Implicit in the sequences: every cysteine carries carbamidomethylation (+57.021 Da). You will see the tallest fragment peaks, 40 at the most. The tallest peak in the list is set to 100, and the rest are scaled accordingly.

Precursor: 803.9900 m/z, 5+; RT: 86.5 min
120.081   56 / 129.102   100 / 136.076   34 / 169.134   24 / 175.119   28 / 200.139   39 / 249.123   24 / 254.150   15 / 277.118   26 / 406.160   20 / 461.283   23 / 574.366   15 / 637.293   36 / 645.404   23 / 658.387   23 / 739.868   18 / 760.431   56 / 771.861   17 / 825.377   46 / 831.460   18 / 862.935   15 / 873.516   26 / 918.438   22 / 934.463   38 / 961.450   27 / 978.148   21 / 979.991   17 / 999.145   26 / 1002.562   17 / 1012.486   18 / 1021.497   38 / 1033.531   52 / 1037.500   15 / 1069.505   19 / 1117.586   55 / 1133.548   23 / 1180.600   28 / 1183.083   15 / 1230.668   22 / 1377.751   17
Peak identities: 175.119 y1; 658.387 y6; 1069.505 y18++; 1133.548 y19++; 1183.083 y20++; 918.438 y23+++; 961.450 y24+++; 999.145 y25+++; 200.139 b2; 825.377 b7; 1021.497 b9; 1037.500 y18-CH4SO++; 254.150 int GPV; 406.160 int FEE; 120.081 imm. F; 136.076 imm. Y
Possible peptides:
1) AKFEEYGPVIECDIVKDYAFVHM(ox)ERAEDAVEAIR - highly likely
Modifications: oxidation on M23; Chemical formula: C178H271N45O57S2; Theoretical neutral mass: 4014.9132 Da; Bonds covered: 10 of 33; Order not fixed by the main ion series: A1-K2, F3-G7, P8-V9, C12-I14, D17-D28, A29-I33

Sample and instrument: Sample organism: Homo sapiens. Sample details: clinical group: histologically normal; time: fetal; material: heart; extract: basic reversed-phase peptide fractionation; method: basic reversed-phase fractionation, LTQ Orbitrap Elite; fraction: 04. Digestion protease: trypsin. Tandem mass spectra were obtained by HCD.